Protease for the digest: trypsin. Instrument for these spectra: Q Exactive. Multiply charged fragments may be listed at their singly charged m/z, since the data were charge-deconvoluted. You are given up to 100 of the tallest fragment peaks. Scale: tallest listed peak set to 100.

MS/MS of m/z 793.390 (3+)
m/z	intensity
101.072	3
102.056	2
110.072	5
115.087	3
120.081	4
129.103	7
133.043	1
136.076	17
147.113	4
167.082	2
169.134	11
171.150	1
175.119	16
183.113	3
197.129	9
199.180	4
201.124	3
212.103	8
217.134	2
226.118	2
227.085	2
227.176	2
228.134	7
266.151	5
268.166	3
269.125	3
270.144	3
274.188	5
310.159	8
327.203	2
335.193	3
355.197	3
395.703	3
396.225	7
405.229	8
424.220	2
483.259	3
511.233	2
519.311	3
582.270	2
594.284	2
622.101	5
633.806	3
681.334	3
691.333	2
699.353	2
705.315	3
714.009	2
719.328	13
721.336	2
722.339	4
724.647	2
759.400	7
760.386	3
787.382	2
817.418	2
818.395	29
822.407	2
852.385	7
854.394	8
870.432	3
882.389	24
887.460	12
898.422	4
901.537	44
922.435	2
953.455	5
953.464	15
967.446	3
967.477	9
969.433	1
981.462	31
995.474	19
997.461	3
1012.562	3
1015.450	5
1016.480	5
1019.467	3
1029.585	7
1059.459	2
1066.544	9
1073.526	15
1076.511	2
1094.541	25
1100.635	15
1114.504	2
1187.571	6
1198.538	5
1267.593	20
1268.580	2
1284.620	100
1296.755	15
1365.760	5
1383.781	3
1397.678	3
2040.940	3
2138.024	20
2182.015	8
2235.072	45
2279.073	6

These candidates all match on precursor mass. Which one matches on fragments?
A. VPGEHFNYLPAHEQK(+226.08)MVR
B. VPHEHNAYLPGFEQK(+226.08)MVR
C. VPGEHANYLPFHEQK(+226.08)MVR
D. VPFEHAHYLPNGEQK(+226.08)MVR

Choose D, VPFEHAHYLPNGEQK(+226.08)MVR. How many b and y ions match? 8 for A, 8 for B, 11 for C and 18 for D.

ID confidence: strong, 90%
Fragment ions: 101.07: imm(Q), 102.06: imm(E), 110.07: imm(H), 120.08: imm(F), 136.08: imm(Y), 169.13: a2, 175.12: y1, 197.13: b2, 212.10: internal PN, 269.13: internal PNG, 274.19: y2, 405.23: y3, 511.23: internal PFEH, 582.27: internal PFEHA, 594.28: y8^2, 633.81: y9-H2O^2, 681.33: b6, 699.35: y10^2, 719.33: internal PFEHAH, 759.40: y4, 787.38: precursor-H2O^3, 818.40: b7, 870.43: y5-NH3, 887.46: y5, 953.46: y14^2, 981.46: b8, 1066.54: a9, 1073.53: y7, 1094.54: b9, 1187.57: y8, 1267.59: y9-NH3, 1284.62: y9, 2182.02: y16, 2279.07: y17